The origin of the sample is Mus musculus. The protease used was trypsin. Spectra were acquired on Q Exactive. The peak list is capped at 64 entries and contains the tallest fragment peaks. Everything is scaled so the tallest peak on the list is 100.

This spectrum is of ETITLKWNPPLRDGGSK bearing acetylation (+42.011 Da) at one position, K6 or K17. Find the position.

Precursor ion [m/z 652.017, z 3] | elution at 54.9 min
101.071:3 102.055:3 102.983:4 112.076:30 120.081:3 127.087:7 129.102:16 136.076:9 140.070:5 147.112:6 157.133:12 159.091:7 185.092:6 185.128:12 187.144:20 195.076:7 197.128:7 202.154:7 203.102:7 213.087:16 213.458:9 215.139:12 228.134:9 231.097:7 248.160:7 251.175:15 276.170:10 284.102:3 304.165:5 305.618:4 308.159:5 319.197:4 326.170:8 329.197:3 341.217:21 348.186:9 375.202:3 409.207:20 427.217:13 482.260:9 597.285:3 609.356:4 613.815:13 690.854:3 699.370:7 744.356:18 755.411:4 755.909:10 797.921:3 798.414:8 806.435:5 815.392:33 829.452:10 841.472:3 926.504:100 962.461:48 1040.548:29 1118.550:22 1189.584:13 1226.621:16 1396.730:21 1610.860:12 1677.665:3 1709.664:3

Evidence: y9 at 926.504, y10 at 1040.548 and y11 at 1226.621. Fits K6. Does not fit K17. The peptide is ETITLK[Acetyl]WNPPLRDGGSK, with the modification on K6.

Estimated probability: 0.99
Assigned peaks:
ion	m/z
a1	102.055
y1-H2O	129.102
y1	147.112
imm W	159.091
a2	203.102
b2-H2O	213.087
b2	231.097
b3-H2O	326.170
y4	348.186
b4-H2O	427.217
y11 2+	613.815
y13 2+	755.411
y8	829.452
y9	926.504
y10	1040.548
y11	1226.621
y12	1396.730
y14	1610.860